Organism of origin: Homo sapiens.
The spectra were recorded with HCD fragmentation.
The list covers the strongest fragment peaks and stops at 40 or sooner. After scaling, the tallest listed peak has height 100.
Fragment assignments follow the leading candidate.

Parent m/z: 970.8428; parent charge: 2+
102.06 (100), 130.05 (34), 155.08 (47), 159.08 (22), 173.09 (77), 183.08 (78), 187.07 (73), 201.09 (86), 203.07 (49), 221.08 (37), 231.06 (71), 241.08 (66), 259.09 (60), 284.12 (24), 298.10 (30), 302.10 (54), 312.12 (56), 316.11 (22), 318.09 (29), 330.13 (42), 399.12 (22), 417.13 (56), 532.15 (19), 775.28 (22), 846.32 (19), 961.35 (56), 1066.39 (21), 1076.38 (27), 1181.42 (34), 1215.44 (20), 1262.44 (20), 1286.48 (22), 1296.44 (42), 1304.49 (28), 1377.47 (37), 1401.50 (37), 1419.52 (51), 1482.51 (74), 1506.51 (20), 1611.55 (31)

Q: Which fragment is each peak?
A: y2 221.08; y10 1066.39; y11 1181.42; y12 1296.44; y14 1482.51; y15 1611.55; b2 201.09; b3 330.13; b12 1304.49; b13 1419.52; y2-H2O 203.07; y3-H2O 318.09; b2-H2O 183.08; b3-H2O 312.12; b11-H2O 1215.44; b12-H2O 1286.48; b13-H2O 1401.50; a1 102.06; a2 173.09; int SA 159.08; int EG 187.07; int DD 231.06; int EE-H2O 241.08; int EE 259.09; int EEG-H2O 298.10; int GED 302.10; int EEG 316.11; int GEDD 417.13

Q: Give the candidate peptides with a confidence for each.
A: EAEEGEDDRDSAN[+0.9840]GEDDS
ID confidence: 0.99

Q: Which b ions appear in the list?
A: b2, b3, b12 and b13.

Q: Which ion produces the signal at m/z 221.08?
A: The ion observed at m/z 221.08 is y2. It represents the last 2 residues (DS), charge 1+.